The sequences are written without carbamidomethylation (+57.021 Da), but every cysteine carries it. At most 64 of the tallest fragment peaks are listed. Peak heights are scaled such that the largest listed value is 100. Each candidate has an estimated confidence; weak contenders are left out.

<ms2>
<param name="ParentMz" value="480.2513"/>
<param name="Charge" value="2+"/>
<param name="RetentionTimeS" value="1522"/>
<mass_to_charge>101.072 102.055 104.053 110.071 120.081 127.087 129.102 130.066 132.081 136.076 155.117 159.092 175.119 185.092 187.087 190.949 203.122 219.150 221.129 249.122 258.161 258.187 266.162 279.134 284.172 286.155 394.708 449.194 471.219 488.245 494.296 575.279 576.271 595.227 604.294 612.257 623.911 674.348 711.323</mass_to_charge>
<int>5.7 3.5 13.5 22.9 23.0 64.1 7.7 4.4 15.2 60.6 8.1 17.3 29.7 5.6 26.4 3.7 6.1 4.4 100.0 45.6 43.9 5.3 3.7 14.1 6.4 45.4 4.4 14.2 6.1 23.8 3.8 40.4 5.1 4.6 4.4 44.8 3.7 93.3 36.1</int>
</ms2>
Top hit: VWVSPSER 0.98
Mods: none; Chemical formula: C43H66N12O13; Monoisotopic mass: 958.4872 Da; Bond coverage: 4 of 7; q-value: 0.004; Residues the ladder does not order: V1-W2, P5-E7
Fragment matches:
102.055	imm E
159.092	imm W
175.119	y1
258.161	a2
279.134	y5-H2O²⁺
286.155	b2
471.219	y4-NH3
488.245	y4
575.279	y5
674.348	y6

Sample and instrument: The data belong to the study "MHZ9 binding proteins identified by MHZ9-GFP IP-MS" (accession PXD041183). The sample is from Oryza sativa. Conditions of this sample: material: etiolated seedlings; treatment: ethylene; dose: 10 μL/L; time: 8 h ethylene, 2-day-old seedlings; extract: GFP-Trap immunoprecipitation. The proteins had been digested by trypsin. Instrument of acquisition: Q Exactive.